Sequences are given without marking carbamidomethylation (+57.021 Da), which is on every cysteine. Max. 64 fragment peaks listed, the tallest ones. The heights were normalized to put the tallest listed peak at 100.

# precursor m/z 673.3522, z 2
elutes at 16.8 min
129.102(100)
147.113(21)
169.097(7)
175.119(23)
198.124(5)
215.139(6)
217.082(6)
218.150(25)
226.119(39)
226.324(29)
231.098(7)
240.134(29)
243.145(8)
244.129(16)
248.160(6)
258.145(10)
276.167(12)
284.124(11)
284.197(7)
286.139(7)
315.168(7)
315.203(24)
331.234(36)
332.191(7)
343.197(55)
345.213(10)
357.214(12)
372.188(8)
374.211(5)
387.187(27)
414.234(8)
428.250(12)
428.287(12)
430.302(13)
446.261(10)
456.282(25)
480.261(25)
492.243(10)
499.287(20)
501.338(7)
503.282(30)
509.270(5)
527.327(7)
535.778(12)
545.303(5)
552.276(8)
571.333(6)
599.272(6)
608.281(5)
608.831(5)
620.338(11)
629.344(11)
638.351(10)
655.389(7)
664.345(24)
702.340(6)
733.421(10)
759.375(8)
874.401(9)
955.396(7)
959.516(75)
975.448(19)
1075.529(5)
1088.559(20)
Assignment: EKEPELKSETR
Certainty: 99%
Lower-ranked matches: -
Elemental formula: C56H96N16O22 | Precursor error: +1.0 ppm | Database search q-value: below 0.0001 | Stretches of unproven order: P4-E5, S8-E9
Identified fragments: 175.119 is y_1; 240.134 is b_2-18; 258.145 is b_2; 276.167 is y_2; 387.187 is b_3; 480.261 is y_8(2+); 492.243 is y_4; 535.778 is b_9(2+); 608.831 is y_10(2+); 620.338 is y_5; 664.345 is precursor-18(2+); 733.421 is y_6; 959.516 is y_8; 1088.559 is y_9

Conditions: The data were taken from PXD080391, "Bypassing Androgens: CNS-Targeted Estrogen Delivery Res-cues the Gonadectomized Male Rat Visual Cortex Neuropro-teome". The biological material was derived from Rattus norvegicus. Visual cortex homogenized in 8 M urea, reduced, alkylated, trypsin digested, C18 cleanup; nanoLC on PepMap Neo C18 with Orbitrap Exploris 480, positive mode, DDA (90 min gradient) and DIA (60 min, variable 8 m/z windows). The sample: strain: Brown Norway; material: visual cortex; treatment: orchiectomy. Digest: trypsin. MS used: Orbitrap Exploris 480.